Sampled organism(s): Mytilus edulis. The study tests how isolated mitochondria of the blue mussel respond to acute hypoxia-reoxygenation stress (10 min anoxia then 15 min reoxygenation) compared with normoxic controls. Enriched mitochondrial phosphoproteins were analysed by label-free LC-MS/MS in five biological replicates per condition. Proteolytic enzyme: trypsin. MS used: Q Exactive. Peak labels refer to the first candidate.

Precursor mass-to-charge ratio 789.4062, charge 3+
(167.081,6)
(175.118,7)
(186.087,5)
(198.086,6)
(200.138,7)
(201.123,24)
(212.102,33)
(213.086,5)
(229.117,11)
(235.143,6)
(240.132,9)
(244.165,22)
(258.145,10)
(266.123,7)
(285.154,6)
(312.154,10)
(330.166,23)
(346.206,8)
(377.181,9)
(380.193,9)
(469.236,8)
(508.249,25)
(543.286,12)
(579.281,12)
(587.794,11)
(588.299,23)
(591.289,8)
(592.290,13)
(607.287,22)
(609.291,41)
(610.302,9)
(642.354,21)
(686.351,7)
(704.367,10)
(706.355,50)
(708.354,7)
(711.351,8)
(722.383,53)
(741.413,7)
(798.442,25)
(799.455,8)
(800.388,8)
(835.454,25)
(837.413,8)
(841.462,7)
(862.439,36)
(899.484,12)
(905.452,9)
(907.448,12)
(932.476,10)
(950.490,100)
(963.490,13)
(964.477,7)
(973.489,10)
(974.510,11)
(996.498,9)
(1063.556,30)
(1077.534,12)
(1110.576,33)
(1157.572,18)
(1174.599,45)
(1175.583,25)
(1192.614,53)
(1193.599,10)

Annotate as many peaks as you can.
346.206 y3 +AQK, 607.287 y5 +M[Oxidation]N, 706.355 y6 +V, 862.439 y8 +GV, 963.490 y9 +T, 1077.534 y10 +N, 1174.599 y11 +P, 587.794 y11 2+, 380.193 b3 +IEH, 508.249 b4 +Q, 609.291 b5 +T, 722.383 b6 +I, 835.454 b7 +L, 950.490 b8 +D, 1192.614 b10 +IE, 258.145 y2-NH3, 543.286 y5-CH4SO, 642.354 y6-CH4SO, 798.442 y8-CH4SO, 1157.572 y11-NH3, 579.281 y11-NH3 2+, 591.289 b5-H2O, 704.367 b6-H2O, 932.476 b8-H2O, 1175.583 b10-NH3, 588.299 b10-NH3 2+, 186.087 internal NA, 201.123 internal LD-CO, 212.102 internal PN, 229.117 internal LD, 266.123 internal HQ, 469.236 internal PNTGV

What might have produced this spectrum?
IEHQTILDIEPNTGVVM[Oxidation]NAQK, 0.99